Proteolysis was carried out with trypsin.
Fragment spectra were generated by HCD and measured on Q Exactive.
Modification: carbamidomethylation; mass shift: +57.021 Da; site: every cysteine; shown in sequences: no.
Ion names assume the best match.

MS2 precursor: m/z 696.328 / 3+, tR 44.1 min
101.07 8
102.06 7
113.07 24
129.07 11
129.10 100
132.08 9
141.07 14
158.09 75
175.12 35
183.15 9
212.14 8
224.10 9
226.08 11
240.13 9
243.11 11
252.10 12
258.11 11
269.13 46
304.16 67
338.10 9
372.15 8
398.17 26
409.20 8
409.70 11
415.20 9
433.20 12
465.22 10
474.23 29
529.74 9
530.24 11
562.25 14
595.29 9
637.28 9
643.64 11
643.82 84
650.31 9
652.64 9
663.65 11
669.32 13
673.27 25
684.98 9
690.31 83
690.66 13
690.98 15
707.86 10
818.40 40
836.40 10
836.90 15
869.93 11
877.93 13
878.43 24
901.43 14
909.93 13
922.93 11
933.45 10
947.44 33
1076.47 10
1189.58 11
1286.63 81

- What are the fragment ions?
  {"101.07": "immonium Q", "102.06": "immonium E", "113.07": "a1", "141.07": "b1", "158.09": "y1-NH3", "175.12": "y1", "252.10": "b2-NH3", "258.11": "int(QE)", "269.13": "b2", "304.16": "y2", "398.17": "b3", "409.70": "y6++", "415.20": "y3-H2O", "433.20": "y3", "465.22": "y7-H2O++", "474.23": "y7++", "529.74": "y8-H2O++", "530.24": "y8-H2O++ 13C", "562.25": "y4", "595.29": "y9++", "643.82": "y10++", "673.27": "y5-NH3", "690.31": "y5", "690.66": "p-NH3+++", "707.86": "y11++", "818.40": "y6", "836.40": "y13-H2O++", "836.90": "y13-NH3++", "877.93": "y14-CH4SO++", "878.43": "y14-CH4SO++ 13C", "901.43": "y14-NH3++", "909.93": "y14++", "947.44": "y7", "1076.47": "y8", "1189.58": "y9", "1286.63": "y10"}

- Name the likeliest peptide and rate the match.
  [+26.0157]-NQEQM[+15.9949]KPLEEKQEEER [90%]

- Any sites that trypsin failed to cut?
  No cut occurred after K11, so the count is 1.

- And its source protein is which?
  26S proteasome regulatory subunit 4 (PSMC1, P62191), residues 81 to 96.

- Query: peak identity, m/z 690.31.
  The ion observed at m/z 690.31 is y5. It represents the last 5 residues (QEEER), charge 1+.